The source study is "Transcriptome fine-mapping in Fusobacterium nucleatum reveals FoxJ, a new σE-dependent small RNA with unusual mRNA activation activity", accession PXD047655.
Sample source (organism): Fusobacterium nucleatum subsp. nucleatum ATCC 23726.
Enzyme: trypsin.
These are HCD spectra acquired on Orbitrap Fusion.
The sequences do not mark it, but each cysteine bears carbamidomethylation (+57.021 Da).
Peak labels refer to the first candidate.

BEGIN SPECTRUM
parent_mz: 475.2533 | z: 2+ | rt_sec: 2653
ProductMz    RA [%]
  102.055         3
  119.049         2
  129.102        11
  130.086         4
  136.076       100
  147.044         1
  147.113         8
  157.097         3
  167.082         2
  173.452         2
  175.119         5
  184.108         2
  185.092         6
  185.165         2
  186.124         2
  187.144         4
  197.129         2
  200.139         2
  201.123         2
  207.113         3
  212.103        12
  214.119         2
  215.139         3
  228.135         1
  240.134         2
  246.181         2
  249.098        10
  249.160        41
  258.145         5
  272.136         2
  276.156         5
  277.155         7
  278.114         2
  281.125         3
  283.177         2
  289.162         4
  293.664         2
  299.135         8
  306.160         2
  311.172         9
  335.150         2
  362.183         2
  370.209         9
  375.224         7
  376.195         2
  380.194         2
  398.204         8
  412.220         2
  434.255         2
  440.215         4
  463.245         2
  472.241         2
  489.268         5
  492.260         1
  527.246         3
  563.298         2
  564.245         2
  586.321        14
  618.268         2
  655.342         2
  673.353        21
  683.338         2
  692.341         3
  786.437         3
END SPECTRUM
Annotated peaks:
147.113,y1
276.156,y2
375.224,y3
489.268,y4
586.321,y5
293.664,y5 2+
673.353,y6
786.437,y7
277.155,b2
129.102,y1-H2O
130.086,y1-NH3
258.145,y2-H2O
472.241,y4-NH3
655.342,y6-H2O
249.160,a2
157.097,internal SP-CO
167.082,internal SP-H2O
184.108,internal PN-CO
185.092,internal SP
186.124,internal NV-CO
201.123,internal LS
212.103,internal PN
214.119,internal NV
281.125,internal SPN-H2O
299.135,internal SPN
311.172,internal PNV
398.204,internal SPNV
412.220,internal LSPN
440.215,internal PNVE
102.055,imm. E
136.076,imm. Y
Assignment: YLSPNVEK - 99%
Mods: none
Calculated mass: 948.4916 Da
Neutral mass: 948.492 Da